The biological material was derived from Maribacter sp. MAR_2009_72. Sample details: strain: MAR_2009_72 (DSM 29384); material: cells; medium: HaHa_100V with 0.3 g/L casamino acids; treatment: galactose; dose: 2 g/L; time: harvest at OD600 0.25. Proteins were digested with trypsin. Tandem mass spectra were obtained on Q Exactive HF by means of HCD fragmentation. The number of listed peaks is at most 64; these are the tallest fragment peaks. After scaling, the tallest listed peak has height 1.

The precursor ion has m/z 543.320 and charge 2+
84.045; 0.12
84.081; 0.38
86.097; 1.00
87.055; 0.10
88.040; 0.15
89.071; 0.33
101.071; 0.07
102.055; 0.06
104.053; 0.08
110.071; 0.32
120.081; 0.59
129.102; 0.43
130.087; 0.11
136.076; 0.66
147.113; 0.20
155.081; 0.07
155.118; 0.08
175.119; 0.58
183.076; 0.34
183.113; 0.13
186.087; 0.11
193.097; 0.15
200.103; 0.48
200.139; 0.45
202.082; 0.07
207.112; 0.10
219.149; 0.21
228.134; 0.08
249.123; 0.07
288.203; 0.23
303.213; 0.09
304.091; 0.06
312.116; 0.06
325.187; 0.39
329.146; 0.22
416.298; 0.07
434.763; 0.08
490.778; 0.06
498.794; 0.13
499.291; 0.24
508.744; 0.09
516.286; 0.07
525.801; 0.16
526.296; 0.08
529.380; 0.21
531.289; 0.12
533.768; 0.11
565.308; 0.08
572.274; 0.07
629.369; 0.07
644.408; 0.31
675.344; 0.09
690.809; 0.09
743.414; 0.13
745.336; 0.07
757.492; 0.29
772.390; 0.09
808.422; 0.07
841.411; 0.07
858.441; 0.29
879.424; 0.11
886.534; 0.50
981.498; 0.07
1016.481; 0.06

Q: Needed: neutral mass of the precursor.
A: Take the m/z, subtract 1.00728, multiply what remains by 2, and you get 1084.625 Da.

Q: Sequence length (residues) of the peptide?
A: Residue count: 9.

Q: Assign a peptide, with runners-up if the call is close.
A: AQELDLLKR, highly likely, 95% or AQEIDLLKR, less likely, 5%
The sequence fits with Ile and with Leu.

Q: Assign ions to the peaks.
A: 84.05 = immonium E-H2O, 84.08 = immonium K-NH3, 86.10 = immonium L/I, 88.04 = immonium D, 101.07 = immonium Q, 102.06 = immonium E, 175.12 = y1, 183.08 = b2-NH3, 200.10 = b2, 303.21 = y2, 312.12 = b3-NH3, 329.15 = b3, 416.30 = y3, 434.76 = y7-H2O^2, 498.79 = y8-H2O^2, 499.29 = y8-NH3^2, 529.38 = y4, 644.41 = y5, 757.49 = y6, 886.53 = y7

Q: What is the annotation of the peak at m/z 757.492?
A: m/z 757.492, ion y6, the last 6 residues (LDLLKR), charge 1+.

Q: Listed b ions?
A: b2 and b3.